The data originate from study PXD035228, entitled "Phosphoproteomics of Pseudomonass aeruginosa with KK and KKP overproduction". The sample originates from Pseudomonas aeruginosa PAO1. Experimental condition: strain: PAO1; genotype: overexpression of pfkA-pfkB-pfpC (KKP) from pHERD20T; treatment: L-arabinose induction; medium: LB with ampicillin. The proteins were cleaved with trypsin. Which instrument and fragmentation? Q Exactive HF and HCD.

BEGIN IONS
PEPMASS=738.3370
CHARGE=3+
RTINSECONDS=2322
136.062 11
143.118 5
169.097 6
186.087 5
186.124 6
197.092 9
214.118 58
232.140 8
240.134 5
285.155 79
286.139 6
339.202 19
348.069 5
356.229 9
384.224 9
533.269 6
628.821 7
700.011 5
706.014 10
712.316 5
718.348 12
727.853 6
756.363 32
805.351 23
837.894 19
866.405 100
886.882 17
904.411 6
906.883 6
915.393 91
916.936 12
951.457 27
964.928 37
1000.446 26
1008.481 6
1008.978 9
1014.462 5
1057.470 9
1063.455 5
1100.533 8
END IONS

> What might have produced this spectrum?
VNAVGYGES(+79.97)RPVADNATAEGR
ID confidence: 0.99

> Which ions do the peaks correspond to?
232.140 y2, 533.269 y5, 718.348 y7, 904.411 y9, 1100.533 y11, 628.821 y12^2+, 712.316 y13^2+, 886.882 y16^2+, 915.393 y17^2+, 964.928 y18^2+, 1000.446 y19^2+, 1057.470 y20^2+, 214.118 b2, 285.155 b3, 384.224 b4, 805.351 b15^2+, 727.853 y14-H3PO4^2+, 837.894 y16-H3PO4^2+, 866.405 y17-H3PO4^2+, 906.883 y17-NH3^2+, 951.457 y19-H3PO4^2+, 1008.481 y20-H3PO4^2+, 197.092 b2-NH3, 756.363 b15-H3PO4^2+, 186.124 a2, 356.229 a4, 186.087 internal NA, 286.139 internal VAD, 1008.978 y20-H3PO4^2+ M+1

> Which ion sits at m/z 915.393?
m/z 915.393 is y17^2+: the last 17 residues (GYGESRPVADNATAEGR), charge 2+.

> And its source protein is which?
Outer membrane porin F (oprF, P13794), residues 315 to 335.

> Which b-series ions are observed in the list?
b2, b3, b4 and b15.